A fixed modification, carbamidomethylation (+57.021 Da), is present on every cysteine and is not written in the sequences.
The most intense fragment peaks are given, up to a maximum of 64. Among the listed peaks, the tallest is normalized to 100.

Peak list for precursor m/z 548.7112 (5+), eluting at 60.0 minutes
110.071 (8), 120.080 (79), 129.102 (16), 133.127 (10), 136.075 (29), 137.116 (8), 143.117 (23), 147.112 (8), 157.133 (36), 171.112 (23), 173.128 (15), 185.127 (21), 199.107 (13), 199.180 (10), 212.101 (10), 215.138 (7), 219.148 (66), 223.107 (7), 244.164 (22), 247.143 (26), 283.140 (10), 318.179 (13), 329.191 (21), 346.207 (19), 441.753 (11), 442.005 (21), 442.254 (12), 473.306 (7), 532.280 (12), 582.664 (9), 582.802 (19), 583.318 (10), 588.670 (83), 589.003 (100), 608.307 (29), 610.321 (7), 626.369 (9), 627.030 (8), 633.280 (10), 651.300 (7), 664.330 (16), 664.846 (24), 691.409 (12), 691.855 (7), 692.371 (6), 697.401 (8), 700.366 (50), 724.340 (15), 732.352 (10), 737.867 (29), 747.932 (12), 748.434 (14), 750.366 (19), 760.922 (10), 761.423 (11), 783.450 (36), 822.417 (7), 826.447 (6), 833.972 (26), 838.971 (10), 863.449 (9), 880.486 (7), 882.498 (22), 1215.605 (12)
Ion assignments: 147.112 (y1), 244.164 (y2), 697.401 (y12++), 747.932 (y13++), 783.450 (y14++), 833.972 (y15++), 882.498 (y16++), 588.670 (y16+++), 626.369 (y17+++), 185.127 (b2), 651.300 (b6), 750.366 (b7), 863.449 (b8), 129.102 (y1-H2O), 633.280 (b6-H2O), 732.352 (b7-H2O), 157.133 (a2), 136.075 (Imm-Y), 589.003 (y16+++ M+1), 748.434 (y13++ M+1)
First choice: ALDTSYVILPTATATLRPKPKEEPK, good, 90%
Precursor mass error: -0.8 ppm
Intensity explained: 40%
Source protein: Adhesion G protein-coupled receptor B1 (ADGRB1, O14514)
Organism: Homo sapiens
Measured neutral mass: 2738.520 Da
Order taken from the database: A1-L2, D3-Y6, A14-E23

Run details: organism=Homo sapiens. Digest: trypsin. Fragmented using HCD.